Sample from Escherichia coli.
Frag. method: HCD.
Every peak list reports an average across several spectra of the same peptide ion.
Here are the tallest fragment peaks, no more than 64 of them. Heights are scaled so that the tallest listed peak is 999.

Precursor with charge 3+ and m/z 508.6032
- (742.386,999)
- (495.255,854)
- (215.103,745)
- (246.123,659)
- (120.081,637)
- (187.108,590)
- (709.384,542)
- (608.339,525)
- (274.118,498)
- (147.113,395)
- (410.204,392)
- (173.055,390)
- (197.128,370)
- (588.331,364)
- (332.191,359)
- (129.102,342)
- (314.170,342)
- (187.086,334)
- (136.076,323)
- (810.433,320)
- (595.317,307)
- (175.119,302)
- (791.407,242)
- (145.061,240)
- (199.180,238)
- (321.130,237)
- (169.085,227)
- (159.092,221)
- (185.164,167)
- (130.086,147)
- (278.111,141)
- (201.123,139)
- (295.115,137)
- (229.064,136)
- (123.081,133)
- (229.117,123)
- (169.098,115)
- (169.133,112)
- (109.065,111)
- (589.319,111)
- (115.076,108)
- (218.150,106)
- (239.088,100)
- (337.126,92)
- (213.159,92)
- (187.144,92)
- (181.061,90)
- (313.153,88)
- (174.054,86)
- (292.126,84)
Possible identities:
1. VDVLDATTTLYNAK	confident, 99%
PTMs: none
Elemental formula: C67H110N16O24
Monoisotopic mass: 1522.7879 Da
Matched intensity: 39%
Cleavages seen: 9 of 13
Protein: Outer membrane protein TolC (tolC, P02930)
Protein positions: 392-405
Taxon: Escherichia coli
Ions assigned:
147.11  y1
218.15  y2
332.19  y3
495.26  y4
608.34  y5
709.38  y6
810.43  y7
215.10  b2
314.17  b3
129.10  y1-H2O
130.09  y1-NH3
201.12  y2-NH3
187.11  a2
136.08  imm. Y